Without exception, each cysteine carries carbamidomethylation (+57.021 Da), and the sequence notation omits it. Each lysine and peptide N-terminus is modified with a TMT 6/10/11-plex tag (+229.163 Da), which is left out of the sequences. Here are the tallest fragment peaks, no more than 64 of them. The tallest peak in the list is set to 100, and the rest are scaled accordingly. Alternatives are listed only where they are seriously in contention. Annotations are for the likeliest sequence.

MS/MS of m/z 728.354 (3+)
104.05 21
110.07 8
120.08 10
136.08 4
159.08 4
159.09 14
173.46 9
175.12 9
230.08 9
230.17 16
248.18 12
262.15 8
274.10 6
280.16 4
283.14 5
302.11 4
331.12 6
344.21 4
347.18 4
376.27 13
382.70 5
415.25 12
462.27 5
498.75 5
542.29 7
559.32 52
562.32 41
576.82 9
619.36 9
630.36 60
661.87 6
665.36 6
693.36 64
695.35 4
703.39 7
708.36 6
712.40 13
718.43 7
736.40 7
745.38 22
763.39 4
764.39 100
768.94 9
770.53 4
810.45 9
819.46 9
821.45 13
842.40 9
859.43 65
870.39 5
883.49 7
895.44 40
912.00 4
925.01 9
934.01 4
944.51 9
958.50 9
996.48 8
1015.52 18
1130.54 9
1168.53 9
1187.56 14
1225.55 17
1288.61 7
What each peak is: y1 175.12, y2 262.15, y4 462.27, y5 559.32, y5^2 280.16, y6 630.36, y7 745.38, y8 859.43, y9 958.50, y10 1015.52, y11 1130.54, y12 1187.56, y13 1288.61, b1 344.21, b2 415.25, b3 562.32, b4 693.36, b5 764.39, b6 895.44, b7 996.48, b9 1168.53, b10 1225.55, y5-NH3 542.29, y8-NH3 842.40, a4 665.36, a5 736.40, internal TG 159.08, internal ND 230.08, internal TGD 274.10, internal TGDG 331.12, immonium M 104.05, immonium F 120.08, whole tag 230.17
Assignment: NAFMAMTGDGVNDAPSLSR
Reliability: 0.99
Modifications: only the fixed ones | Monoisotopic mass: 2182.0350 Da | Explained intensity: 75% | Backbone bonds with an ion: 17 of 18 | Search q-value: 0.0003 | Organism: Chaetomium thermophilum | Measured neutral mass: 2182.040 Da | Residues whose order the peaks leave open: S16-L17

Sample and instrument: Sample organism: Thermochaetoides thermophila. Conditions of this sample: strain: CGMCC 3.17990; material: mycelium; medium: CCM medium; time: 3 days growth; temperature: 30, 50 and 55 °C mixed in one TMT set; fraction: 4. Cleavage enzyme: trypsin. How were the spectra acquired? On Q Exactive Plus, using HCD.